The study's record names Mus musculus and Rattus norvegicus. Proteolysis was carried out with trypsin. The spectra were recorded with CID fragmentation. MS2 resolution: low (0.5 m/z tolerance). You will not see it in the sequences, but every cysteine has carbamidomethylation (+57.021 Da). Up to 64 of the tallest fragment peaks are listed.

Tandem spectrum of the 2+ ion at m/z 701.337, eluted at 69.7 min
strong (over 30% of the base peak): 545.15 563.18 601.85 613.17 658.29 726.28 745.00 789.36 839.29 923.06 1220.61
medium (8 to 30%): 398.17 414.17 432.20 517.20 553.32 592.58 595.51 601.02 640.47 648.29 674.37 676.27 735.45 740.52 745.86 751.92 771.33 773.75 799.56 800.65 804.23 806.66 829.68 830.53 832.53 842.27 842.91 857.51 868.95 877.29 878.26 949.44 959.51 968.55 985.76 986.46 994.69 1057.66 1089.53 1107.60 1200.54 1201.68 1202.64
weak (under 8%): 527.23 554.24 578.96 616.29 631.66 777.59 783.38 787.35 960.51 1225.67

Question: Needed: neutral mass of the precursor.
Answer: (m/z − 1.00728) × 2 = 1400.659 Da.

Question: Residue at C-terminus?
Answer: It is tyrosine (Y).

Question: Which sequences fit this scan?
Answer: SAGEAFIICGTLY - 99%

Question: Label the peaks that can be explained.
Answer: 398.17 [b5-H2O]; 545.15 [b6-H2O]; 563.18 [b6]; 613.17 [y5]; 648.29 [a7]; 658.29 [b7-H2O]; 676.27 [b7]; 726.28 [y6]; 771.33 [b8-H2O]; 789.36 [b8]; 839.29 [y7]; 949.44 [b9]; 986.46 [y8]; 1089.53 [b11-H2O]; 1107.60 [b11]; 1220.61 [b12]; 1225.67 [y11-H2O]

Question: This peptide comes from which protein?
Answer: Noelin (Olfm1, O88998, Mus musculus), residues 401 to 413; the same sequence is also encoded elsewhere (other genes: 1).

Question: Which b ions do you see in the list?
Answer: b6, b7, b8, b9, b11 and b12.

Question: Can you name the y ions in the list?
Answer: y5, y6, y7 and y8.